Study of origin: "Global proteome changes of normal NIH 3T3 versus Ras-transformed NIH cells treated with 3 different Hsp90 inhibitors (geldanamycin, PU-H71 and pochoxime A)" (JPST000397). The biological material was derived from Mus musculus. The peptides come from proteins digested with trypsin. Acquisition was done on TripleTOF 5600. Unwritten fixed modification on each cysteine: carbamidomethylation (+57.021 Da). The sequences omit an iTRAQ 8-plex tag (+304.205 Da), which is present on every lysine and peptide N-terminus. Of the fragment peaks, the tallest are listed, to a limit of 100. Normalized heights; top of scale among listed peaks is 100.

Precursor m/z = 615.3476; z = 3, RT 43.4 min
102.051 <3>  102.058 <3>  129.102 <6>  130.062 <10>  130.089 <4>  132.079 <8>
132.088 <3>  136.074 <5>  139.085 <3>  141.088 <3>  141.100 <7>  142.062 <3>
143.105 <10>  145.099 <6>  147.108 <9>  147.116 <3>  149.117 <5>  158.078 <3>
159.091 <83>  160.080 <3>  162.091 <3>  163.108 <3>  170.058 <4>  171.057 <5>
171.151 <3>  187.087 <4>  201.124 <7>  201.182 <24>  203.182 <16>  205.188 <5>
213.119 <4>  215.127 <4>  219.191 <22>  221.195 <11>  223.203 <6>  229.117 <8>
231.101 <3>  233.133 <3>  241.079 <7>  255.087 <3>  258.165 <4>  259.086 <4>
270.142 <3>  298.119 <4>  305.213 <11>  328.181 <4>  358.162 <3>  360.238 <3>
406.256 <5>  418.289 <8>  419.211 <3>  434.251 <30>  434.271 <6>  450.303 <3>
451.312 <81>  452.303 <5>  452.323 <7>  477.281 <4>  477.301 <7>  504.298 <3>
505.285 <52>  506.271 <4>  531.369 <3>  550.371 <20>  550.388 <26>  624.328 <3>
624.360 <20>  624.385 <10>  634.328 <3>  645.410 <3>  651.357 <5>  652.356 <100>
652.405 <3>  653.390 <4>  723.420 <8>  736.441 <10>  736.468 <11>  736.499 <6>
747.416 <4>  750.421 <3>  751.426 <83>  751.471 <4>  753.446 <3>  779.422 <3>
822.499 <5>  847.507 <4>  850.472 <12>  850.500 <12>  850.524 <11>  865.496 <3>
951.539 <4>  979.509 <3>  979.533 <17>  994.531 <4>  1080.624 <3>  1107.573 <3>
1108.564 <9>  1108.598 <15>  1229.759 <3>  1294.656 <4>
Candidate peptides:
1) EAFVVEEWVK, 0.99
PTMs: only the fixed ones
Precursor mass error: -7.1 ppm
Intensity explained: 57%
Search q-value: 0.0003
Order not fixed by the main ion series: none
Peaks accounted for:
451.312 → y1
550.388 → y2
736.468 → y3
865.496 → y4
994.531 → y5
434.251 → b1
505.285 → b2
652.356 → b3
751.426 → b4
850.500 → b5
979.533 → b6
1108.598 → b7
1294.656 → b8
847.507 → y4-H2O
406.256 → a1
477.301 → a2
624.360 → a3
822.499 → a5
951.539 → a6
201.124 → internal VE-CO
229.117 → internal VE
159.091 → W immonium
305.213 → tag ion